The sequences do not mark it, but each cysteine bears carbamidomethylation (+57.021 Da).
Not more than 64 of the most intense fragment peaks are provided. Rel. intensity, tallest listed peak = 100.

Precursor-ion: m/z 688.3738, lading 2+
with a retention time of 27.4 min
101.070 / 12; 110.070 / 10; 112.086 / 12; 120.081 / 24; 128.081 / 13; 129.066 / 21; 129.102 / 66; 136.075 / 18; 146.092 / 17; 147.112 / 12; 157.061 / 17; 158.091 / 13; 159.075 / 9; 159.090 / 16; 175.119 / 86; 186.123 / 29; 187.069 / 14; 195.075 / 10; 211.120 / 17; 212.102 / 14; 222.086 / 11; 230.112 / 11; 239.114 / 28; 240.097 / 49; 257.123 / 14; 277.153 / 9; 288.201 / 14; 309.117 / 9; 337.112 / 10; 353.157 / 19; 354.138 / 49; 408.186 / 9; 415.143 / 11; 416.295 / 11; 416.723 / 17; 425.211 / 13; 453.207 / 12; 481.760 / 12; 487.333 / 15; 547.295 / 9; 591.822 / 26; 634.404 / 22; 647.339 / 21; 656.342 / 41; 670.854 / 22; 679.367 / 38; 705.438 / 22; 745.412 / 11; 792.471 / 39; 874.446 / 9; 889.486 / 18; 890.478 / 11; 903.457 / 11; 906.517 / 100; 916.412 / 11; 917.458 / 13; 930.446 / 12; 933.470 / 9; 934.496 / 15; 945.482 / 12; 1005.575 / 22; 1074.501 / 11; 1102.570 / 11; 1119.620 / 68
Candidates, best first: {"QQNVNSAFAKLR": "99%"}
Elemental formula: C59H98N20O18
Precursor mass error: -2.7 ppm
Matched intensity: 52%
Order taken from the database: none
Peak labels:
101.07 a1
112.09 imm. R-NH3
120.08 imm. F
158.09 y1-NH3
159.08 internal SA
175.12 y1
239.11 b2-H2O
240.10 b2-NH3
257.12 b2
288.20 y2
353.16 b3-H2O
354.14 b3-NH3
416.30 y3
453.21 b4-NH3
487.33 y4
634.40 y5
679.37 parent-H2O²⁺
705.44 y6
792.47 y7
889.49 y8-NH3
906.52 y8
1005.58 y9
1119.62 y10

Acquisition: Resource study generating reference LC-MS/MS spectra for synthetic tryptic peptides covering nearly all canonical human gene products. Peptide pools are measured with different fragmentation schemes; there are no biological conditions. Sample conditions: run type: standard. Fragmentation mode: HCD. Source: synthetic peptides.